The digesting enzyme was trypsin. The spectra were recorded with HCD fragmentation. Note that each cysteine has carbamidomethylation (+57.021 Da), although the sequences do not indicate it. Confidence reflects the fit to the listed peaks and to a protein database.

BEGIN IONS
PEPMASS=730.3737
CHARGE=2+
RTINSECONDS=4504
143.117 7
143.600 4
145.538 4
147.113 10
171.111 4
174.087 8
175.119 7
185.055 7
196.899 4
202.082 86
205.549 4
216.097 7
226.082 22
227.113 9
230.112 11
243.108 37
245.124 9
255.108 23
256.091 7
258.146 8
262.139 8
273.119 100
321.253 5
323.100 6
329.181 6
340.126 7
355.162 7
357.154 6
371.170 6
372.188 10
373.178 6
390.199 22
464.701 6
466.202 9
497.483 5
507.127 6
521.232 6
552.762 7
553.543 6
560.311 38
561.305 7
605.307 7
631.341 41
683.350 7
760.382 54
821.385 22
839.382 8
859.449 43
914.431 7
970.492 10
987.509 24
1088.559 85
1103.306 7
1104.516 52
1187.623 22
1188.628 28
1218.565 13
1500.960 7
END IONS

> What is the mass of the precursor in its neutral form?
In daltons, 1458.733, from (m/z − 1.00728) × 2.

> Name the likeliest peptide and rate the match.
NSAVTQVEAGLNEK (99%)

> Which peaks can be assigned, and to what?
143.117 -> internal-AV-CO; 147.113 -> y(1)+; 171.111 -> internal-AV; 174.087 -> a(2)+; 185.055 -> b(2)-NH3+; 202.082 -> b(2)+; 230.112 -> internal-TQ; 245.124 -> a(3)+; 255.108 -> b(3)-H2O+; 256.091 -> b(3)-NH3+; 258.146 -> y(2)-H2O+; 273.119 -> b(3)+; 329.181 -> internal-VTQ; 355.162 -> b(4)-NH3+; 372.188 -> b(4)+; 390.199 -> y(3)+; 631.341 -> y(6)+; 760.382 -> y(7)+; 859.449 -> y(8)+; 970.492 -> y(9)-NH3+; 987.509 -> y(9)+; 1088.559 -> y(10)+; 1187.623 -> y(11)+; 1188.628 -> y(11)+ isotope

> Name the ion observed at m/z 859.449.
m/z 859.449, ion y(8)+, the last 8 residues (VEAGLNEK), charge 1+.

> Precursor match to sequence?
Taking 730.3730 as the calculated m/z, the error equals +1.0 ppm.